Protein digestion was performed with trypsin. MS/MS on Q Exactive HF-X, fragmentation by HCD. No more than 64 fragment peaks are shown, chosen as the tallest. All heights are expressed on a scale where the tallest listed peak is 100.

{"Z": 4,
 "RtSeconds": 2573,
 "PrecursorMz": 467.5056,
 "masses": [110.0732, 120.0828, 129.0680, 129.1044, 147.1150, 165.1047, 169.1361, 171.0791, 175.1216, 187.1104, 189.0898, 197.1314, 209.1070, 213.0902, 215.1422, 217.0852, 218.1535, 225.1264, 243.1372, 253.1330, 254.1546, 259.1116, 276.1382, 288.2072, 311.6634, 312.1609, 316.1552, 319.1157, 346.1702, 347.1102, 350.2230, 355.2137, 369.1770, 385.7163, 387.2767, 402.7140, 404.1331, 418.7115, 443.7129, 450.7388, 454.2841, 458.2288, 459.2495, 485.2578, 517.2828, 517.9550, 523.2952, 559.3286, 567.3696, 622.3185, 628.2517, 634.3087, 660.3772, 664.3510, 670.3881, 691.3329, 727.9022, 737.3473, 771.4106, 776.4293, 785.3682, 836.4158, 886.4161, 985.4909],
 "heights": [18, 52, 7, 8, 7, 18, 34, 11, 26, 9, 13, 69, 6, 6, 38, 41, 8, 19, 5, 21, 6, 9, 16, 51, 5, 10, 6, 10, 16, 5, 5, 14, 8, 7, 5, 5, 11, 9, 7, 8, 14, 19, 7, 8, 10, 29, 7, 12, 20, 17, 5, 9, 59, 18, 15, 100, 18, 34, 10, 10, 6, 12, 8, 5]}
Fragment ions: 110.07 [immonium H], 120.08 [immonium F], 129.10 [y1-H2O], 147.12 [y1], 189.09 [a2], 217.09 [b2], 218.15 [y2], 312.16 [int DVP], 316.16 [b3], 350.22 [int IVH], 355.21 [y3], 454.28 [y4], 517.96 [y14+++], 567.37 [y5], 670.39 [y12++], 727.90 [y13++], 776.43 [y14++], 985.49 [b9]
Leading candidate: TDVPDFRPGDTVIVHAK (99%)
Elemental formula: C83H131N23O26 | Precursor mass error: +15.9 ppm | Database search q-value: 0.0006 | Precursor neutral mass: 1865.993 Da